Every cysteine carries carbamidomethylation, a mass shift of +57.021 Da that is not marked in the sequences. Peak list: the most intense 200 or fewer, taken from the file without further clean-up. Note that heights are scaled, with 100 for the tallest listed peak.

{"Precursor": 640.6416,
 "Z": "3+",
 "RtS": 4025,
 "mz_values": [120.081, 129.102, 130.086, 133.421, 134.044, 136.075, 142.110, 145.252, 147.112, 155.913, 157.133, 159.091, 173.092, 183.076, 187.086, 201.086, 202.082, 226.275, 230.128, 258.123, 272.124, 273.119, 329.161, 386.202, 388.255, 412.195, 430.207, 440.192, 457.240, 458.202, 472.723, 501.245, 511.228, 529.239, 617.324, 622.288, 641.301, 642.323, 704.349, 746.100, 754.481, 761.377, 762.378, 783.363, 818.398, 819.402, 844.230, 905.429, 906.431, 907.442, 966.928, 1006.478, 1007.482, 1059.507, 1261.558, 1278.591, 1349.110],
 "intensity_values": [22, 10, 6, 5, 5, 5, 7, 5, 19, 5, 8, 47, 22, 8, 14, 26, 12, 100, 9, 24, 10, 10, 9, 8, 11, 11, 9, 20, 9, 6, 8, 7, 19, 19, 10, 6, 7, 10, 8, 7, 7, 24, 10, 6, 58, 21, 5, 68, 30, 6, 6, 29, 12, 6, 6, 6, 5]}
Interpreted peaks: 147.11 = y1 +K | 388.26 = y3 +QI | 617.32 = y5 +ND | 704.35 = y6 +S | 761.38 = y7 +G | 818.40 = y8 +G | 905.43 = y9 +S | 1006.48 = y10 +T | 1278.59 = y13 +SNA | 201.09 = b2 +EA | 272.12 = b3 +A | 458.20 = b4 +W | 529.24 = b5 +A | 642.32 = b6 +I | 129.10 = y1-H2O | 130.09 = y1-NH3 | 1059.51 = y11-H2O | 1261.56 = y13-NH3 | 183.08 = b2-H2O | 440.19 = b4-H2O | 511.23 = b5-H2O | 173.09 = a2 | 430.21 = a4 | 501.25 = a5 | 202.08 = internal SN | 230.13 = internal AW-CO | 258.12 = internal AW | 273.12 = internal SNA | 329.16 = internal AAW | 386.20 = internal AISN | 159.09 = immonium W | 762.38 = y7 M+1 | 819.40 = y8 M+1 | 906.43 = y9 M+1 | 907.44 = y9 M+2 | 1007.48 = y10 M+1
Assignment: EAAWAISNATSGGSNDQIK
Assignment confidence: very strong
Molecular formula: C80H126N24O31 | Calculated monoisotopic mass: 1918.9021 Da | Error: +0.5 ppm | Matched intensity: 71% | Taxon: Chlamydomonas reinhardtii | Precursor neutral mass: 1918.903 Da | Order not fixed by the main ion series: E1-A2, S7-A9, N15-D16, Q17-I18

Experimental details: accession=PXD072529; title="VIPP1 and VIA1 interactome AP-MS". Organisms in this study: Synechocystis sp. PCC 6803 and Chlamydomonas reinhardtii. Sample details: extract: co-immunoprecipitation eluate, in-gel trypsin digest. Cleavage enzyme: trypsin. Method used for fragmentation: HCD.